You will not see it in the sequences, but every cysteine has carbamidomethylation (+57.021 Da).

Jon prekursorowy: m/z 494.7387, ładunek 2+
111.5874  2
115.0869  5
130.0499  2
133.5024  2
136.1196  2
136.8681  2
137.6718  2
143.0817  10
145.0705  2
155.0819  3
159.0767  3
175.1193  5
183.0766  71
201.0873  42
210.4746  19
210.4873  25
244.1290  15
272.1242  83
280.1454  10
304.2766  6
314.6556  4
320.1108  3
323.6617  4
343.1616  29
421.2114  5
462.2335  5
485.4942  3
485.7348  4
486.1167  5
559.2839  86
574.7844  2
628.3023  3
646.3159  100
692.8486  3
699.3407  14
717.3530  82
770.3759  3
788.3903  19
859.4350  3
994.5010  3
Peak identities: 646.3159 -> y6; 559.2839 -> y5; 272.1242 -> b3; 717.3530 -> y7; 183.0766 -> b2-H2O; 201.0873 -> b2; 343.1616 -> b4; 788.3903 -> y8; 244.1290 -> a3; 699.3407 -> y7-H2O; 280.1454 -> y5++; 143.0817 -> int AA; 421.2114 -> y9-H2O++; 462.2335 -> y4; 115.0869 -> int AA-CO; 175.1193 -> y1; 314.6556 -> y6-H2O++; 323.6617 -> y6++; 485.7348 -> p-H2O++; 159.0767 -> int AS; 628.3023 -> y6-H2O; 770.3759 -> y8-H2O; 859.4350 -> y9; 130.0499 -> b1
Interpretation: [Acetyl]-SAAASPASER (confident)
PTMs: acetylation on the N-terminus
Elemental formula: C39H65N13O17
Theoretical neutral mass: 987.4621 Da
Matched intensity: 88%
Cleavages seen: 7 of 9
From protein: UPF0524 protein C3orf70 (C3orf70, A6NLC5)
Protein's organism: Homo sapiens
Order not shown by the fragments: A7-E9

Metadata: The specimen is from Homo sapiens. Sample conditions: strain: U2OS; material: cells; method: Q Exactive HF; fraction: F0. The proteins were cleaved with trypsin. The peptide ions were fragmented by HCD.